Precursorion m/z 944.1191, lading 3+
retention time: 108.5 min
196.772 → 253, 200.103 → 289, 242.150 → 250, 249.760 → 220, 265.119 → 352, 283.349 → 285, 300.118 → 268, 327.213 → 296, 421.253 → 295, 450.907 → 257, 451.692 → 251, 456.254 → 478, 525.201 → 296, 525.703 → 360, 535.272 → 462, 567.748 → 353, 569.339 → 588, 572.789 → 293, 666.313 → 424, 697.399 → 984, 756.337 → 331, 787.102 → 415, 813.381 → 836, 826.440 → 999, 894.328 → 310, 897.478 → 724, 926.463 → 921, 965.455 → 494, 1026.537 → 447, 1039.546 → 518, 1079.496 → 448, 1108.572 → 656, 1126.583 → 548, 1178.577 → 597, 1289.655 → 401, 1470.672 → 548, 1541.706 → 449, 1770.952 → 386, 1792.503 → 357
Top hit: RAVELQEAQTYADDNSLLFMETSAK 0.90
Modifications: none | Chemical formula: C121H192N32O44S | Calculated monoisotopic mass: 2829.3491 Da | Precursor mass error: -4.8 ppm | Share of listed intensity explained: 61% | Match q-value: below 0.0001
Peaks accounted for: 200.103 -> AQ internal, 242.150 -> LQ internal, 265.119 -> TY internal, 327.213 -> b3, 456.254 -> b4, 535.272 -> y5, 569.339 -> b5, 666.313 -> y6, 697.399 -> b6, 813.381 -> y7, 826.440 -> b7, 897.478 -> b8, 926.463 -> y8, 1039.546 -> y9, 1108.572 -> b10-H2O, 1126.583 -> b10, 1289.655 -> b11, 1470.672 -> y13, 1541.706 -> y14

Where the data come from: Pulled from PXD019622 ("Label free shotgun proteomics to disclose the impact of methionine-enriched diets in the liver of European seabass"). Taxon: Dicentrarchus labrax. Sample details: material: liver; time: 85 days of feeding. The protein sample was treated with trypsin for digestion. Mass spectrometer: Q Exactive.